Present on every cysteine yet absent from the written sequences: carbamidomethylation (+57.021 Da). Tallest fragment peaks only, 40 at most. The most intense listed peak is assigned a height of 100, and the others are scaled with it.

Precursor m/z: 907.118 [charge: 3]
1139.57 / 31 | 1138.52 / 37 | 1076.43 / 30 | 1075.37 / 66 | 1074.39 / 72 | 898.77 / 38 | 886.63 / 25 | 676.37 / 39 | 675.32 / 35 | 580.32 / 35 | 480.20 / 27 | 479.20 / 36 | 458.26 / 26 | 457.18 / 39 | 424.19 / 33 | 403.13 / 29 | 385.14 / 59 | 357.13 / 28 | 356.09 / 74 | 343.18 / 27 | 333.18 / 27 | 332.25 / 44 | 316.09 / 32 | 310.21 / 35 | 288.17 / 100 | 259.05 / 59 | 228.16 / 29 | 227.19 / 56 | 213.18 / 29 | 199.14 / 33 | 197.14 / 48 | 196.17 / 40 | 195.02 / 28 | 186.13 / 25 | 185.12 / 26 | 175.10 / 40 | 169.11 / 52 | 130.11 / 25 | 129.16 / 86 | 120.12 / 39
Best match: EM[Oxidation]GSATPEEPVLFIKPETALCDIR [90%]
Elemental formula: C118H191N29O40S2
Calculated monoisotopic mass: 2718.3245 Da
Bond coverage: 6 of 23
Measured neutral mass: 2718.332 Da
Residues the ladder does not order: E1-E9, P10-K15, P16-A19, L20-C21
Labelled peaks: immonium F at 120.12; y(1)+ at 175.10; b(2)-H2O+ at 259.05; y(2)+ at 288.17; b(3)-H2O+ at 316.09; y(3)+ at 403.13; y(5)+ at 676.37; y(15)++ at 886.63; y(9)+ at 1074.39

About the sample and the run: Sampled organism(s): Salmonella phage SPN3US. Experimental condition: material: cells; medium: M9CA medium with glucose. Protease: trypsin. Acquisition was done on Orbitrap Fusion Lumos. Fragment masses are of low resolution, good to about 0.5 m/z.